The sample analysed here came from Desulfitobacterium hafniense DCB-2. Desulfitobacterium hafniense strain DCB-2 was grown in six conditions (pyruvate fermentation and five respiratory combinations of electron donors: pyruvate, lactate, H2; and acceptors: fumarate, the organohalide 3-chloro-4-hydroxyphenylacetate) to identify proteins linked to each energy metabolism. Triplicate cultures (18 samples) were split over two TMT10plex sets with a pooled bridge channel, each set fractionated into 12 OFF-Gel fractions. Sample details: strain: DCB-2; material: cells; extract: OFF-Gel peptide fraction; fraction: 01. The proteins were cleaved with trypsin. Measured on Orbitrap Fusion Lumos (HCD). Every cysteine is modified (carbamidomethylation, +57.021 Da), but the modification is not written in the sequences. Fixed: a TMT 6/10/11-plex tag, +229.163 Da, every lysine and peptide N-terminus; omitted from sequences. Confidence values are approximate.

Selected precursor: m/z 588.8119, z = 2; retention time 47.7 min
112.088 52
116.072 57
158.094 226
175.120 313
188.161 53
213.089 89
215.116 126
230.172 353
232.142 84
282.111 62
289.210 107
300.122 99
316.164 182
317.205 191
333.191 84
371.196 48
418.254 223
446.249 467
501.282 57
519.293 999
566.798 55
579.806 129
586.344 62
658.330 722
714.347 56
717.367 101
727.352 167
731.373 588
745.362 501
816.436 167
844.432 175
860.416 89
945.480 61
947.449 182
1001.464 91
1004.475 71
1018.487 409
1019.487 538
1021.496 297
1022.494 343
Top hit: SEPDSVTGR
Chance of being right: 99%
Modifications: only the fixed ones | Theoretical neutral mass: 1175.5985 Da | Bond coverage: 7 of 8 | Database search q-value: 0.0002 | From protein: UvrABC system protein A (Dhaf_2265, B8FST5) | Location: 810-818 | Measured neutral mass: 1175.609 Da | Order not shown by the fragments: P3-D4
Fragment annotation:
112.088 52 R-17 immonium
116.072 57 n/a
158.094 226 y1-17
175.120 313 y1
188.161 53 n/a
213.089 89 int. PD
215.116 126 y2-17
230.172 353 whole tag
232.142 84 y2
282.111 62 int. PDS-18
289.210 107 a1
300.122 99 int. PDS
316.164 182 y3-17
317.205 191 b1
333.191 84 y3
371.196 48 n/a
418.254 223 a2
446.249 467 b2
501.282 57 y5-18
519.293 999 y5
566.798 55 n/a
579.806 129 precursor-18^2
586.344 62 n/a
658.330 722 b4
714.347 56 y7-17
717.367 101 a5
727.352 167 b5-18
731.373 588 y7
745.362 501 b5
816.436 167 a6
844.432 175 b6
860.416 89 y8
945.480 61 b7
947.449 182 n/a
1001.464 91 n/a
1004.475 71 n/a
1018.487 409 n/a
1019.487 538 n/a
1021.496 297 n/a
1022.494 343 n/a